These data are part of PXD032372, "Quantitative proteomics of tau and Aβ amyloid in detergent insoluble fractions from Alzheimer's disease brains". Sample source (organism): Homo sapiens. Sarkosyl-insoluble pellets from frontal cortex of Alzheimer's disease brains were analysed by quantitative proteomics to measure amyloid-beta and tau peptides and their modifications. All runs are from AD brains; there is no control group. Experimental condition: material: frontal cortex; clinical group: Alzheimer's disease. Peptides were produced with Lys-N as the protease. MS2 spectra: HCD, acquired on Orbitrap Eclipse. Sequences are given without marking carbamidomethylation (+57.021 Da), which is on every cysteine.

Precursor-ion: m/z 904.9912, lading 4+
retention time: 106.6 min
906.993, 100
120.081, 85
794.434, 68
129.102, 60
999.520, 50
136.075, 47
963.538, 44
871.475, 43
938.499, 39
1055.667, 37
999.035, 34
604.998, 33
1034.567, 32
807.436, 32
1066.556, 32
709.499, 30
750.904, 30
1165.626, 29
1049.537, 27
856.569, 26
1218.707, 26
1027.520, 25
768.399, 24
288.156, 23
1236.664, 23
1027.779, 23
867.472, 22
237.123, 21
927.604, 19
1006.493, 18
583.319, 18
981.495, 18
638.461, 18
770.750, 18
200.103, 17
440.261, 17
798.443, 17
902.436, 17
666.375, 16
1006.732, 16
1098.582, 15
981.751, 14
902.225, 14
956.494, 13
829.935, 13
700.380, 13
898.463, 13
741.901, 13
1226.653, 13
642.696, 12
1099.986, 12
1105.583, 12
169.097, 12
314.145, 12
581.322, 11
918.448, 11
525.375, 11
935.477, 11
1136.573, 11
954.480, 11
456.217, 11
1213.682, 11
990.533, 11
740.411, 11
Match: KSLEDALRQTASVTLQAIAAQNAAVQAVNAHSNIL
Conf.: confident, 99%
Alternative assignments: n/a
Elemental formula: C154H262N48O52
Bonds covered: 17 of 34
Source protein: MICOS complex subunit MIC60 (IMMT, Q16891)
Taxon: Homo sapiens
Precursor neutral mass: 3615.936 Da
Fragment ions: 906.993 -> b17^2 | 794.434 -> b23^3 | 963.538 -> b18^2 | 871.475 -> b16^2 | 938.499 -> y9 | 604.998 -> b17^3 | 1034.567 -> b20^2 | 807.436 -> b15^2 | 1066.556 -> y10 | 750.904 -> b14^2 | 1165.626 -> y11 | 1049.537 -> y10-NH3 | 768.399 -> y7 | 288.156 -> int SVT | 1236.664 -> y12 | 867.472 -> y8 | 583.319 -> y5 | 770.750 -> b22^3 | 200.103 -> int QA | 798.443 -> b15-H2O^2 | 666.375 -> b19^3 | 1098.582 -> b21^2 | 700.380 -> b13^2 | 741.901 -> b14-H2O^2 | 1226.653 -> b24^2 | 642.696 -> b18^3 | 314.145 -> int AQN | 581.322 -> b16^3 | 990.533 -> b19-NH3^2
Probable second peptide in the scan: KALVLIAFAQYLQQCPFEDHVKLVNEVTEFA [z=4] - 237.123 -> y2 | 525.375 -> b5 | 638.461 -> b6 | 709.499 -> b7 | 856.569 -> b8 | 927.604 -> b9 | 1055.667 -> b10